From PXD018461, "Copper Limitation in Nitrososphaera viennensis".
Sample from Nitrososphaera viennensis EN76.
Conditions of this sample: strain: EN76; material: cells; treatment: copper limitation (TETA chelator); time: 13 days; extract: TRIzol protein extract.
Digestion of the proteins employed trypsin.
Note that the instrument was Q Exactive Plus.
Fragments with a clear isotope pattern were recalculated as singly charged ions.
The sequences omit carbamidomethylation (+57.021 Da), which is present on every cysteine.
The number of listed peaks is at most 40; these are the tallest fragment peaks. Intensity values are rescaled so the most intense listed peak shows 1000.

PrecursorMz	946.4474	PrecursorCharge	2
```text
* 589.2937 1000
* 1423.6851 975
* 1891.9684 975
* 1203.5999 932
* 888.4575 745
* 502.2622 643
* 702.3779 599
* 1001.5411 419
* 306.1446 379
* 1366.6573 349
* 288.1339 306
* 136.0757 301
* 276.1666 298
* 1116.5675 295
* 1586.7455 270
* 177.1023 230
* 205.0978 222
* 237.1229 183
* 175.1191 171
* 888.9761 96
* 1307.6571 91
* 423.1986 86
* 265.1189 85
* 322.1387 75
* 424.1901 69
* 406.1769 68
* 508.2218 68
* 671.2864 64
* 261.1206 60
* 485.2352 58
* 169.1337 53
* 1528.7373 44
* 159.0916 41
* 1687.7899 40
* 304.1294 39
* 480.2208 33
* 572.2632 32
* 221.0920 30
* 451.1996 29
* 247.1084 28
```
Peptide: GFTYGYSDLWLSPETR, probability 99%
Modifications: none; Theoretical neutral mass: 1890.8788 Da; Share of listed intensity explained: 85%; Bond coverage: 13 of 15; Residues the ladder does not order: G1-F2, P13-E14
Fragment annotation: {"136.08": "immonium Y", "159.09": "immonium W", "175.12": "y1", "177.10": "a2", "205.10": "b2", "221.09": "int(YG)", "237.12": "int(TY-28)", "247.11": "int(TY-18)", "265.12": "int(TY)", "276.17": "y2", "288.13": "b3-18", "304.13": "int(TYG-18)", "306.14": "b3", "322.14": "int(TYG)", "451.20": "b4-18", "485.24": "y4-17", "502.26": "y4", "508.22": "b5-18", "572.26": "y5-17", "589.29": "y5", "671.29": "b6-18", "702.38": "y6", "888.46": "y7", "1001.54": "y8", "1116.57": "y9", "1203.60": "y10", "1366.66": "y11", "1423.69": "y12", "1586.75": "y13", "1687.79": "y14"}